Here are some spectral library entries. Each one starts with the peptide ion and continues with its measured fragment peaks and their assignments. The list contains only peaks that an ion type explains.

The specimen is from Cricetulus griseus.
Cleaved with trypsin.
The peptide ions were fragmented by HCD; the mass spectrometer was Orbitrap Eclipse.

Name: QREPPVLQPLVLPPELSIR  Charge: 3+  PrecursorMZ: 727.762
```
m/z=175.118 I=125 ann=y1
m/z=310.212 I=196 ann=internal-PVL
m/z=406.236 I=260 ann=y7²⁺
m/z=410.738 I=89 ann=b7²⁺
m/z=474.766 I=216 ann=b8²⁺
m/z=523.292 I=168 ann=b9²⁺
m/z=571.318 I=54 ann=b10-NH3²⁺
m/z=579.832 I=69 ann=b10²⁺
m/z=580.333 I=89 ann=b10²⁺ M+1
m/z=617.358 I=53 ann=y5
m/z=707.382 I=310 ann=b6
m/z=714.406 I=78 ann=y6
m/z=811.466 I=999 ann=y7
m/z=820.468 I=177 ann=b7
m/z=920.525 I=99 ann=a8
m/z=924.552 I=320 ann=y8
m/z=948.526 I=479 ann=b8
m/z=1023.610 I=224 ann=y9
m/z=1233.755 I=327 ann=y11
```
Certainty: 0.99

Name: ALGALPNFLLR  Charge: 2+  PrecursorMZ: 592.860
```
m/z=157.133 I=442 ann=a2
m/z=175.119 I=94 ann=y1
m/z=185.128 I=200 ann=b2
m/z=242.150 I=322 ann=b3
m/z=285.192 I=141 ann=a4
m/z=313.187 I=295 ann=b4
m/z=380.229 I=92 ann=y6²⁺
m/z=548.352 I=34 ann=y4
m/z=662.398 I=33 ann=y5
m/z=742.422 I=43 ann=y6-NH3
m/z=759.449 I=999 ann=y6
m/z=872.534 I=222 ann=y7
m/z=943.565 I=55 ann=y8
m/z=1000.586 I=562 ann=y9
```
Certainty: 0.99

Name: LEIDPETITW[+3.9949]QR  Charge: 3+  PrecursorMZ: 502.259
```
m/z=159.092 I=109 ann=immonium W
m/z=175.119 I=132 ann=y1
m/z=215.138 I=558 ann=a2
m/z=225.124 I=38 ann=b2-H2O
m/z=243.133 I=506 ann=b2
m/z=286.150 I=35 ann=y2-NH3
m/z=297.653 I=31 ann=y4²⁺
m/z=303.178 I=109 ann=y2
m/z=310.139 I=155 ann=internal-PET-H2O
m/z=328.150 I=135 ann=internal-PET
m/z=342.131 I=62 ann=internal-DPE
m/z=356.216 I=52 ann=b3
m/z=455.214 I=52 ann=internal-EIDP
m/z=471.242 I=168 ann=b4
m/z=476.226 I=115 ann=y3-NH3
m/z=493.248 I=291 ann=y3
m/z=508.762 I=201 ann=y8-H2O²⁺
m/z=517.770 I=55 ann=y8²⁺
m/z=550.278 I=36 ann=b5-H2O
m/z=568.296 I=63 ann=b5
m/z=576.287 I=41 ann=y4-H2O
m/z=594.297 I=999 ann=y4
m/z=697.342 I=92 ann=b6
m/z=707.380 I=262 ann=y5
m/z=780.377 I=108 ann=b7-H2O
m/z=798.386 I=122 ann=b7
m/z=808.425 I=224 ann=y6
m/z=919.468 I=54 ann=y7-H2O
m/z=1034.526 I=36 ann=y8
```
Certainty: 0.90

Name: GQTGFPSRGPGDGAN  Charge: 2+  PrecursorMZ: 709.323
```
m/z=158.092 I=19 ann=a2
m/z=159.076 I=25 ann=internal-TG
m/z=169.060 I=88 ann=b2-NH3
m/z=185.092 I=17 ann=internal-PS
m/z=186.087 I=211 ann=b2
m/z=204.099 I=21 ann=y2
m/z=261.120 I=28 ann=y3
m/z=269.124 I=26 ann=b3-H2O
m/z=270.110 I=30 ann=b3-NH3
m/z=287.134 I=67 ann=b3
m/z=288.133 I=61 ann=internal-TGF-H2O
m/z=306.144 I=50 ann=internal-TGF
m/z=316.158 I=15 ann=a4
m/z=326.144 I=47 ann=b4-H2O
m/z=327.130 I=29 ann=b4-NH3
m/z=344.156 I=25 ann=b4
m/z=363.168 I=25 ann=y8-H2O²⁺
m/z=389.181 I=52 ann=internal-GFPS
m/z=455.205 I=24 ann=y10-H2O²⁺
m/z=455.699 I=27 ann=y10-NH3²⁺
m/z=463.228 I=52 ann=a5
m/z=464.216 I=106 ann=y10²⁺
m/z=473.214 I=86 ann=b5-H2O
m/z=474.198 I=56 ann=b5-NH3
m/z=491.222 I=70 ann=b5
m/z=530.222 I=27 ann=y6
m/z=587.237 I=46 ann=y7
m/z=643.290 I=18 ann=b14²⁺
m/z=700.317 I=36 ann=parent-H2O²⁺
m/z=743.340 I=23 ann=y8
m/z=830.375 I=48 ann=y9
m/z=831.397 I=54 ann=b8
m/z=871.402 I=34 ann=b9-NH3
m/z=888.435 I=37 ann=b9
m/z=909.416 I=68 ann=y10-H2O
m/z=910.399 I=197 ann=y10-NH3
m/z=927.425 I=999 ann=y10
m/z=1074.495 I=88 ann=y11
m/z=1114.491 I=39 ann=y12-NH3
m/z=1131.505 I=186 ann=y12
m/z=1157.527 I=49 ann=b12
m/z=1214.561 I=40 ann=b13
m/z=1215.537 I=54 ann=y13-NH3
m/z=1232.562 I=181 ann=y13
m/z=1285.589 I=30 ann=b14
```
Certainty: 0.99